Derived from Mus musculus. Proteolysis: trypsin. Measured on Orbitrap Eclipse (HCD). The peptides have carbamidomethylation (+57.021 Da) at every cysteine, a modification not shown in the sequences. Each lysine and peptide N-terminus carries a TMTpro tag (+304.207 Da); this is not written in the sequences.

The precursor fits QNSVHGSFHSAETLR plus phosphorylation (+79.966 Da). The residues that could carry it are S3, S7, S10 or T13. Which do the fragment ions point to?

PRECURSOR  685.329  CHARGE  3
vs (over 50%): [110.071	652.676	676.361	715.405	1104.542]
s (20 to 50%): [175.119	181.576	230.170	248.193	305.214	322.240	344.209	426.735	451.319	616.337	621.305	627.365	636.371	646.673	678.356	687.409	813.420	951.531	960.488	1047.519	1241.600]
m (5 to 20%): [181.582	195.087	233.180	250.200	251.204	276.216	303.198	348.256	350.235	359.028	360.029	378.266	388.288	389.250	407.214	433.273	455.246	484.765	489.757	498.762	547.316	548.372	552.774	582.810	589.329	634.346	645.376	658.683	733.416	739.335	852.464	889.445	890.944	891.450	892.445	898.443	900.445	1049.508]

S3 is the modified position, so the peptide reads QNS(+79.97)VHGSFHSAETLR. On the basis of y9 at 1047.519, y10 at 1104.542 and y11 at 1241.600, the site that fits is S3, not S7. It is S3, and not S10, that fits y6 at 676.361, y10 at 1104.542 and y11 at 1241.600. A modification at S3 accounts for y6 at 676.361, y10 at 1104.542 and y11 at 1241.600, whereas one at T13 does not.

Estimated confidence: firm
Fragment matches: 175.119 is y1, 389.250 is y3, 589.329 is y5, 676.361 is y6, 813.420 is y7, 407.214 is y7(2+), 960.488 is y8, 1047.519 is y9, 1104.542 is y10, 552.774 is y10(2+), 1241.600 is y11, 621.305 is y11(2+), 433.273 is b1, 547.316 is b2, 616.337 is b3-98, 715.405 is b4-98, 852.464 is b5-98, 426.735 is b5-98(2+), 455.246 is b6-98(2+), 498.762 is b7-98(2+), 891.450 is b14-98(2+), 652.676 is precursor-98(3+), 195.087 is internal HG, 110.071 is imm(H), 305.214 is whole tag